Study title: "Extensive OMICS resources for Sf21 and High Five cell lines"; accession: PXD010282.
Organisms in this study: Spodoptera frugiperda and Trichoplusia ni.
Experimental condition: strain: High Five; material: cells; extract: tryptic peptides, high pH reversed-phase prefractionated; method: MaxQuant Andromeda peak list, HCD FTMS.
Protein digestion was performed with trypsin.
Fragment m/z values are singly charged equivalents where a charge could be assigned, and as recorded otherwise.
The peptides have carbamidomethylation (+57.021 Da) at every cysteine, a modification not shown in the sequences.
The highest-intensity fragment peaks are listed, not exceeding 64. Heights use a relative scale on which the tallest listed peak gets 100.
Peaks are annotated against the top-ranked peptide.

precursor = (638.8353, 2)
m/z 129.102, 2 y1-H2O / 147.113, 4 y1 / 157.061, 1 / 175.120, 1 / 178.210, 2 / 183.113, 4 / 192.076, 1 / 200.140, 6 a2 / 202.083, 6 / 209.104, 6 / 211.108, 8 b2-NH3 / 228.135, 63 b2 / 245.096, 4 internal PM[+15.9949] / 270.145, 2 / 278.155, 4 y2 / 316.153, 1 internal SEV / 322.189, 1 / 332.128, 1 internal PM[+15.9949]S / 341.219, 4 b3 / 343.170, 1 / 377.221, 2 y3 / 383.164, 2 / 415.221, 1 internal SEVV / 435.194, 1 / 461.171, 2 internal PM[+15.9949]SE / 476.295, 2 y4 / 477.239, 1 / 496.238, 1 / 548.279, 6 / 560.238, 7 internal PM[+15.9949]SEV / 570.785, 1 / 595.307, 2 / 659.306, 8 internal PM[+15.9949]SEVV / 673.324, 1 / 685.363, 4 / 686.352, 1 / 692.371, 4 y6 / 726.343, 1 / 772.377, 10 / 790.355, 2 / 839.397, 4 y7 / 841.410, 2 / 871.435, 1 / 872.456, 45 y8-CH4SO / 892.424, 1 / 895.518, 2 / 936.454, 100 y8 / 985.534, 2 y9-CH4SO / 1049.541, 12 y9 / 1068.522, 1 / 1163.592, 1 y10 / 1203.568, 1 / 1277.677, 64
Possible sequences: {"LNLPM[+15.9949]SEVVMK": "99%"}
Mods: oxidation on M5
Chemical formula: C55H97N13O17S2
Calculated mass: 1275.6567 Da
Bonds covered: 9 of 10
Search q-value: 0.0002
From protein: E1 ubiquitin-activating enzyme (LOC113501820, A0A7E5WEQ8)
Residues: 993-1003
Species: Trichoplusia ni
Order not fixed by the main ion series: S6-E7